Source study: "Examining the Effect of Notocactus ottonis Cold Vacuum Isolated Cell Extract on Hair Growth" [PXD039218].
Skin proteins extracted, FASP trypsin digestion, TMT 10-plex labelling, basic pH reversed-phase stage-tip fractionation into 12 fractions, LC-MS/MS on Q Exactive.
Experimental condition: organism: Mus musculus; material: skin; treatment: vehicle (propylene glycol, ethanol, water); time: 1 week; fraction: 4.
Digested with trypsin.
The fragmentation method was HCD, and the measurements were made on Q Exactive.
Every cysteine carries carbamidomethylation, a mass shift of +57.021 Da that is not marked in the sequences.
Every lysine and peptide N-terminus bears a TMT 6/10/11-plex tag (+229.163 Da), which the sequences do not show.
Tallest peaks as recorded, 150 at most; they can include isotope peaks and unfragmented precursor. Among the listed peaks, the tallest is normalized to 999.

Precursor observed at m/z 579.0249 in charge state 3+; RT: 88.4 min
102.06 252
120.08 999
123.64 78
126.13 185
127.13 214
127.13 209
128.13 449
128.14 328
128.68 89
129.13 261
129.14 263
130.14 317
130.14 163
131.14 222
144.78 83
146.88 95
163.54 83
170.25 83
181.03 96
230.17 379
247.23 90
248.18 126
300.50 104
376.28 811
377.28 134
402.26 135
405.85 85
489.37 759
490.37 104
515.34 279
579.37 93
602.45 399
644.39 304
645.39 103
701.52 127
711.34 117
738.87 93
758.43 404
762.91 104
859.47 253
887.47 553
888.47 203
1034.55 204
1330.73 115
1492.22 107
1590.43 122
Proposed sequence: TALENEFVLLK, 0.99
Modified residues: only the fixed ones
Formula: C75[13C]8H137N15[15N]2O22
Calculated mass: 1734.0333 Da
Bonds covered: 9 of 10
From protein: Keratin, type II cytoskeletal 79 (Krt79, Q8VED5)
Neutral mass: 1734.053 Da
Stretches of unproven order: T1-A2
Peak annotations:
ion	m/z
immonium E	102.06
immonium F	120.08
reporter	126.13
reporter	127.13
reporter	127.13
reporter	128.13
reporter	128.14
reporter	129.13
reporter	129.14
reporter	130.14
reporter	130.14
reporter	131.14
tag ion	230.17
y1+	376.28
y1+ M+1	377.28
b2+	402.26
y2+	489.37
y2+ M+1	490.37
b3+	515.34
y3+	602.45
b4+	644.39
b4+ M+1	645.39
y4+	701.52
b5+	758.43
b6+	887.47
b6+ M+1	888.47
b7+	1034.55